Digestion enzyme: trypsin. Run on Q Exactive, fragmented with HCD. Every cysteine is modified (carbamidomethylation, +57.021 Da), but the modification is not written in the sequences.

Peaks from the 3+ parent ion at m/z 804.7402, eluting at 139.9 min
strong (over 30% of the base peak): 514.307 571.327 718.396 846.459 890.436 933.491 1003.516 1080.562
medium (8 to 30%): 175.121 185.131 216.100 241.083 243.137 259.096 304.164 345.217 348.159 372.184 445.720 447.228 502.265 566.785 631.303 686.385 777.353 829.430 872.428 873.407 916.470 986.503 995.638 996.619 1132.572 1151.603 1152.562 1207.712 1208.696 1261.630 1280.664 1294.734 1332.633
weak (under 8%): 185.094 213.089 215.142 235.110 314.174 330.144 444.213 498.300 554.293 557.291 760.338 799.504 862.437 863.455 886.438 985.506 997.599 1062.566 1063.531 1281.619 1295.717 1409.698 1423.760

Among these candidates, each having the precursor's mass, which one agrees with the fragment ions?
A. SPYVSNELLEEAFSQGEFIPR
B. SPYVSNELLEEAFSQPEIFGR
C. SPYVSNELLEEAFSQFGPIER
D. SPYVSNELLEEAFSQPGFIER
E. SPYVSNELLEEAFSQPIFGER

Chosen: C (SPYVSNELLEEAFSQFGPIER). b and y ions matched in the spectrum: 14 for A, 14 for B, 17 for C, 15 for D and 15 for E.

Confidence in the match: 98%
What each peak is: 175.12 -> y1 | 304.16 -> y2 | 514.31 -> y4 | 571.33 -> y5 | 718.40 -> y6 | 846.46 -> y7 | 933.49 -> y8 | 1080.56 -> y9 | 1151.60 -> y10 | 1409.70 -> y12 | 185.09 -> b2 | 348.16 -> b3 | 447.23 -> b4 | 777.35 -> b7 | 890.44 -> b8 | 1003.52 -> b9 | 1132.57 -> b10 | 1332.63 -> b12 | 554.29 -> y5-NH3 | 829.43 -> y7-NH3 | 916.47 -> y8-NH3 | 1063.53 -> y9-NH3 | 330.14 -> b3-H2O | 872.43 -> b8-H2O | 873.41 -> b8-NH3 | 985.51 -> b9-H2O | 986.50 -> b9-NH3 | 862.44 -> a8 | 215.14 -> internal-EL-CO | 216.10 -> internal-SQ | 235.11 -> internal-FS | 241.08 -> internal-EE-H2O | 243.14 -> internal-EL | 259.10 -> internal-EE | 372.18 -> internal-LEE | 444.21 -> internal-SNEL